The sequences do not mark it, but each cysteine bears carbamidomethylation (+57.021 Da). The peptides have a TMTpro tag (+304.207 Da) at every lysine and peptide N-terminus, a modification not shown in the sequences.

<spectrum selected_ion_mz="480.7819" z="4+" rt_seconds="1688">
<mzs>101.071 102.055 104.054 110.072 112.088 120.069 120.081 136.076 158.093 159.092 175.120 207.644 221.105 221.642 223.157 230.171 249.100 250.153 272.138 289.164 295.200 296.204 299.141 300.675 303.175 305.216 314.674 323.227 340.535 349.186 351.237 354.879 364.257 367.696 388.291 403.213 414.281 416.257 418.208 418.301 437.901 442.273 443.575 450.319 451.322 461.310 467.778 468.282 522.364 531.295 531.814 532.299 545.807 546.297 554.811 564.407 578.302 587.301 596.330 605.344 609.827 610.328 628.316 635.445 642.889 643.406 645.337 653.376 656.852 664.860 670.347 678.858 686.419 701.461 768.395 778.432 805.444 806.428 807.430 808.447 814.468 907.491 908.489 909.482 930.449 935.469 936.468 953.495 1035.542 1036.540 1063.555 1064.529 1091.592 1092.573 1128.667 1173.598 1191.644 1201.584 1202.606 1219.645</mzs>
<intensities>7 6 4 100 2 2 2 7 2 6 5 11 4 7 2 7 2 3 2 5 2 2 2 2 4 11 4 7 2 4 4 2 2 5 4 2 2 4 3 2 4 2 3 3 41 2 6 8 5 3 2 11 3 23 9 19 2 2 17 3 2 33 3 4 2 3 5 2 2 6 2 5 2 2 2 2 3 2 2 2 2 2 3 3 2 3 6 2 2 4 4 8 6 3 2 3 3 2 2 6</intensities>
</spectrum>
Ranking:
1. LREQMEQHLK (confidence 0.99)
Elemental formula: C71[13C]14H144N20[15N]4O23S | Precursor error: +4.0 ppm | Matched intensity: 50% | Taxon: Mus musculus | Observed mass: 1919.098 Da
Matched peaks: 451.322 -> y1 | 564.407 -> y2 | 701.461 -> y3 | 351.237 -> y3^2 | 418.301 -> b1 | 416.257 -> b4^2 | 1091.592 -> b6 | 546.297 -> b6^2 | 1219.645 -> b7 | 610.328 -> b7^2 | 678.858 -> b8^2 | 664.860 -> y8-H2O^2 | 686.419 -> b3-NH3 | 814.468 -> b4-NH3 | 670.347 -> b8-NH3^2 | 101.071 -> Q immonium | 102.055 -> E immonium | 104.054 -> M immonium | 110.072 -> H immonium | 112.088 -> R-NH3 immonium | 305.216 -> tag ion

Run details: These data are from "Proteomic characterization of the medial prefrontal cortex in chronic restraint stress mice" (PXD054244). In terms of species, the sample is from Mus musculus. Conditions of this sample: material: medial prefrontal cortex. The protease used was trypsin. The data come from Orbitrap Fusion Lumos.